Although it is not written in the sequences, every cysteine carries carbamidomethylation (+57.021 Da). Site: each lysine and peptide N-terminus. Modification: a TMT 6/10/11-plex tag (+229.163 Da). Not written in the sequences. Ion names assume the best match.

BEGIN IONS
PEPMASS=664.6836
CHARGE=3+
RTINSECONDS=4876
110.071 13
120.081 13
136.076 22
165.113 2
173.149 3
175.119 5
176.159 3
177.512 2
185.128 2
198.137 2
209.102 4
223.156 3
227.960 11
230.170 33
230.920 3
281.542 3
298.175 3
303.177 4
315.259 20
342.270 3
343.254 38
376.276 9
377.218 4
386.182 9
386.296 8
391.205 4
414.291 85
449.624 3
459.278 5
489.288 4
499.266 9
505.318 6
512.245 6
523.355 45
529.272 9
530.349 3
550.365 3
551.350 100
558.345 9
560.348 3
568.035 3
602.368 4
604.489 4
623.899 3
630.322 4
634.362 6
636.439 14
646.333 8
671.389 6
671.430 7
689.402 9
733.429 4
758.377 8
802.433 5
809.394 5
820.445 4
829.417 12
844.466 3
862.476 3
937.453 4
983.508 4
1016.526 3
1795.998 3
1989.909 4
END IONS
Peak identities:
  230.17 tag ion
  136.08 immonium Y
  120.08 immonium F
  829.42 y12-H2O(2+)
  689.40 b5
  376.28 y1
  505.32 y2
  671.39 b5-H2O
  634.36 y3
  802.43 b6-H2O
  820.45 b6
  602.37 b4
  489.29 b3
  983.51 b7
  733.43 y4
  862.48 y5
  844.47 y5-H2O
Best match: STAISMYFEVEEK
Certainty: high
Runners-up: none in contention
Chemical formula: C84[13C]8H144N16[15N]2O28S
Mass error: -1.9 ppm
Backbone bonds with an ion: 10 of 12
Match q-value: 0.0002
Precursor neutral mass: 1991.029 Da

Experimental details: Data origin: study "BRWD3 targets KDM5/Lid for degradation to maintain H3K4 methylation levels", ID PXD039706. Source species: Drosophila melanogaster. The sample: material: embryos; time: 18-24 h after egg laying; extract: anti-HA immunoprecipitation; mixed conditions: BRWD3-HA IP and Oregon-R control IP, 3 replicates each. enzyme=trypsin. Instrument: Orbitrap Fusion, HCD.